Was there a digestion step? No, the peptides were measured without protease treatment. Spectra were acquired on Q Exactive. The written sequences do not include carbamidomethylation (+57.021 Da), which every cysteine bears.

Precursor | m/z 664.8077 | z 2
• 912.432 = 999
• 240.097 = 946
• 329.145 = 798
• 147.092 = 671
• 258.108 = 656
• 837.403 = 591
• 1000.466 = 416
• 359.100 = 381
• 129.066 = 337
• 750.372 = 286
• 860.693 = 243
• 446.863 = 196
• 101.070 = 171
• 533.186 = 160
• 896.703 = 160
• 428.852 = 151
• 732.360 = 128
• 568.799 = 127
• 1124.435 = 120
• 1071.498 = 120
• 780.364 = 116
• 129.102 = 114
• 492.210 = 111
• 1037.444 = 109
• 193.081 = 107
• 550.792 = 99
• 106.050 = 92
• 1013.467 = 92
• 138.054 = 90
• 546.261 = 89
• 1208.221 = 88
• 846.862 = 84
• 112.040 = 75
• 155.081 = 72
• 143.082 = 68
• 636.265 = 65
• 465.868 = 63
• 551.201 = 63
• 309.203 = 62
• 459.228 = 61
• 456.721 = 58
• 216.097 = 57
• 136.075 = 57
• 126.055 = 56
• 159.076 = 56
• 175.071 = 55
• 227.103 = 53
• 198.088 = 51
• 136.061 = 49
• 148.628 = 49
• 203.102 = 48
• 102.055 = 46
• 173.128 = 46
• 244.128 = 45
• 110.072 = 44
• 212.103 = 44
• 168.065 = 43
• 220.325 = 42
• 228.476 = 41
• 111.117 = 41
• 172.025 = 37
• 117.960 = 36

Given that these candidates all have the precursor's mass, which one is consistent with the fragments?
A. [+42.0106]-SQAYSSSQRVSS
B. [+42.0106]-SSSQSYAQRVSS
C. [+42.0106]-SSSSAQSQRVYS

A

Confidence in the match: 0.99
Labelled peaks: 106.05 y1, 193.08 y2, 750.37 y7, 837.40 y8, 1000.47 y9, 1071.50 y10, 258.11 b2, 329.15 b3, 492.21 b4, 175.07 y2-H2O, 732.36 y7-H2O, 240.10 b2-H2O, 102.06 a1, 198.09 internal SQ-H2O, 216.10 internal SQ, 459.23 internal SSQR, 101.07 immonium Q, 136.08 immonium Y